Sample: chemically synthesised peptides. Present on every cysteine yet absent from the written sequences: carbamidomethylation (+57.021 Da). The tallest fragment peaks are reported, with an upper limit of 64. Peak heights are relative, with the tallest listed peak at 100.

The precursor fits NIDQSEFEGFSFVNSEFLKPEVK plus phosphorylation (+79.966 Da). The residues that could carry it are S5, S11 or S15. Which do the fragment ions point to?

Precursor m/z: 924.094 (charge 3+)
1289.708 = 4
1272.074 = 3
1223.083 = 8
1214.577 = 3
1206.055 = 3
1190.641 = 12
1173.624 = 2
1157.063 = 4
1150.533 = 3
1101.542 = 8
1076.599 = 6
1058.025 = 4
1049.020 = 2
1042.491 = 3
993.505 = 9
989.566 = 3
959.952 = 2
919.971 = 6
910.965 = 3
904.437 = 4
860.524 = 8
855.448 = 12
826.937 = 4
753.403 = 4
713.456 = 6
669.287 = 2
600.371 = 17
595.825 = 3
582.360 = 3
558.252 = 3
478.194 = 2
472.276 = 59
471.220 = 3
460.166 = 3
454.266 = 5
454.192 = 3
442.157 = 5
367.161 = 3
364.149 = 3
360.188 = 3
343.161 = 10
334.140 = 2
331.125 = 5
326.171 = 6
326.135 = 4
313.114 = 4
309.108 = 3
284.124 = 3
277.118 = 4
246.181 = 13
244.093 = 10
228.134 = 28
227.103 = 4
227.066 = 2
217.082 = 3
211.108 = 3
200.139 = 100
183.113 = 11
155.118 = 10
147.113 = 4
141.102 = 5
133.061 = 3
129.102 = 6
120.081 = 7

So it is S11: NIDQSEFEGFS[+79.9663]FVNSEFLKPEVK. Localization to S11 is in line with y9 at 1076.599, y10 at 1190.641 and y11 at 1289.708; localization to S15 is not. The ion evidence from b5 at 558.252, y15^2 at 904.437 and y17^2 at 1042.491 matches a modified S11 and not a modification on S5.

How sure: high
Peak labels:
| m/z | ion |
|---|---|
| 120.081 | immonium F |
| 129.102 | y1-H2O |
| 147.113 | y1 |
| 200.139 | a2 |
| 211.108 | b2-NH3 |
| 217.082 | SE internal |
| 227.103 | PE internal |
| 228.134 | b2 |
| 244.093 | DQ internal |
| 246.181 | y2 |
| 277.118 | EF internal |
| 313.114 | DQS-H2O internal |
| 326.135 | b3-NH3 |
| 326.171 | PEV internal |
| 331.125 | DQS internal |
| 334.140 | FEG internal |
| 343.161 | b3 |
| 364.149 | SEF internal |
| 454.192 | b4-NH3 |
| 454.266 | y4-H2O |
| 460.166 | DQSE internal |
| 471.220 | b4 |
| 472.276 | y4 |
| 478.194 | NSEF internal |
| 558.252 | b5 |
| 582.360 | y5-H2O |
| 595.825 | y10^2 |
| 600.371 | y5 |
| 669.287 | b6-H2O |
| 713.456 | y6 |
| 753.403 | y13-H3PO4^2 |
| 826.937 | y14-H3PO4^2 |
| 855.448 | y15-H3PO4^2 |
| 860.524 | y7 |
| 904.437 | y15^2 |
| 919.971 | y16-H3PO4^2 |
| 959.952 | y16-H2O^2 |
| 989.566 | y8 |
| 993.505 | y17-H3PO4^2 |
| 1042.491 | y17^2 |
| 1058.025 | y18-H3PO4^2 |
| 1076.599 | y9 |
| 1101.542 | y19-H3PO4^2 |
| 1150.533 | y19^2 |
| 1173.624 | y10-NH3 |
| 1190.641 | y10 |
| 1206.055 | y20-NH3^2 |
| 1223.083 | y21-H3PO4^2 |
| 1272.074 | y21^2 |
| 1289.708 | y11 |